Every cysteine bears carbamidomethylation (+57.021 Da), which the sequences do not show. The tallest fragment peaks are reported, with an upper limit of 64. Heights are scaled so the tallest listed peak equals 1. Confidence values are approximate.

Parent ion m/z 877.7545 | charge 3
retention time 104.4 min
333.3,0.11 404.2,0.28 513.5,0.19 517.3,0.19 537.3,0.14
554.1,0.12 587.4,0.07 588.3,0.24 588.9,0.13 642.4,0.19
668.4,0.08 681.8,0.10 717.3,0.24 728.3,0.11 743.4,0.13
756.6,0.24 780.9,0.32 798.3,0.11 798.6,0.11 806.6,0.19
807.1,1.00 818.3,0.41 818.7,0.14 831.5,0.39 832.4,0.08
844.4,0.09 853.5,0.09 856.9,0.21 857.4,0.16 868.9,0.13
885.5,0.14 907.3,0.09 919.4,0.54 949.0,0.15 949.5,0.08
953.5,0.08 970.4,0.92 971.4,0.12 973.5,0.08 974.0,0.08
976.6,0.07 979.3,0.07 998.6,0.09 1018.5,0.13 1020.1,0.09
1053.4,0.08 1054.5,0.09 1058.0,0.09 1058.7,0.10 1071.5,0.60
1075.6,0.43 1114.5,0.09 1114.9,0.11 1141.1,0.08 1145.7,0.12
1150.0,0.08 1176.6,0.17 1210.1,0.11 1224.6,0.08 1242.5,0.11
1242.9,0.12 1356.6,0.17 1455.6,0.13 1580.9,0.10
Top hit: AGNPDVMEGVTPGMVTGVTTEAIAGEK
Match probability: 99%
Alternative assignments: nothing close
Modifications: none | Chemical formula: C110H183N29O41S2 | Calculated mass: 2630.2568 Da | Precursor mass error: -5.7 ppm | Backbone bonds with an ion: 15 of 26 | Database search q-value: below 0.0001 | Protein: Urease (AB1Y20_023302, A0AB34JCS5) | Location: 361-387 | Taxon: Prymnesium parvum | Neutral mass: 2630.242 Da | Order taken from the database: A1-V6, E8-V10, P12-M14, G25-K27
Fragment assignments: y3 = 333.3; y4 = 404.2; y5 = 517.3; b6-NH3 = 537.3; b6 = 554.1; y6 = 588.3; y12²⁺ = 588.9; y7 = 717.3; b15²⁺ = 728.3; y16²⁺ = 780.9; b17²⁺ = 807.1; y8 = 818.3; y17²⁺ = 831.5; b18²⁺ = 856.9; b19²⁺ = 907.3; y9 = 919.4; b20-H2O²⁺ = 949.0; b10-NH3 = 953.5; b10 = 970.4; b10 iso1 = 971.4; y20²⁺ = 974.0; y10 = 1018.5; b11-H2O = 1053.4; b11-NH3 = 1054.5; b22²⁺ = 1058.0; b11 = 1071.5; y11 = 1075.6; b23²⁺ = 1114.5; b24-H2O²⁺ = 1141.1; b24²⁺ = 1150.0; y12 = 1176.6; b14 = 1356.6; b15 = 1455.6

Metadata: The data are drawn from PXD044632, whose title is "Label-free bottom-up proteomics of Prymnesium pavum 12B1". Sample organism: Prymnesium parvum. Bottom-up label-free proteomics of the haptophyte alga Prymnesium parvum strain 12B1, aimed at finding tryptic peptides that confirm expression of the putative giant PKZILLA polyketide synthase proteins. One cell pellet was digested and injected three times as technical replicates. Conditions of this sample: strain: 12B1; material: lyophilized cell pellet; extract: tryptic peptides (urea/SDS lysate). Proteins were subjected to digestion with trypsin. Peptides were fragmented with CID and the spectra were recorded on Orbitrap Fusion. Fragment masses are of low resolution, good to about 0.5 m/z.